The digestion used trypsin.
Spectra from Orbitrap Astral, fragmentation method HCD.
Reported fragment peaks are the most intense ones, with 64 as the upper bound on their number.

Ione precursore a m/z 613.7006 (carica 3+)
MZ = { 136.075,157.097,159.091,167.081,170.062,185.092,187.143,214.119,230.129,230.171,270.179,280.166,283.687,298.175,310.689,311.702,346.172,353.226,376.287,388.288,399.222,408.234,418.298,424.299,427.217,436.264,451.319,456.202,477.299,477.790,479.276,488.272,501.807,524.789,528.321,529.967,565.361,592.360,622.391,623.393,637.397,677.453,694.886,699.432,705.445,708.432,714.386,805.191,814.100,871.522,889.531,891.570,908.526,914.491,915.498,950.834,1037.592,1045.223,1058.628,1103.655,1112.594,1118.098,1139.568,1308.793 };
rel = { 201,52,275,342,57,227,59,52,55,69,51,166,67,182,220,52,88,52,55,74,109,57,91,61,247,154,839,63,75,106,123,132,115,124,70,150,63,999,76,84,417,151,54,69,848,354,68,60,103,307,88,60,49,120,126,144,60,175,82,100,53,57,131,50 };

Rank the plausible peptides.
(+304.21)-SSLLPSLEAWK(+304.21) (high, 99%)

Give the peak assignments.
157.097: PS-CO internal
159.091: Imm-W
167.081: PS-H2O internal
185.092: PS internal
280.166: LPS-H2O internal
298.175: LPS internal
310.689: y2-NH3^2+
427.217: PSLE internal
451.319: y1
479.276: b2
592.360: b3
637.397: y2
677.453: a4
705.445: b4
708.432: y3
871.522: b6-H2O
889.531: b6
1037.592: y6

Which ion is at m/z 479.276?
Assignment for m/z 479.276: b2, i.e. the first 2 residues (SS), charge 1+.

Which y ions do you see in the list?
y1, y2, y3 and y6.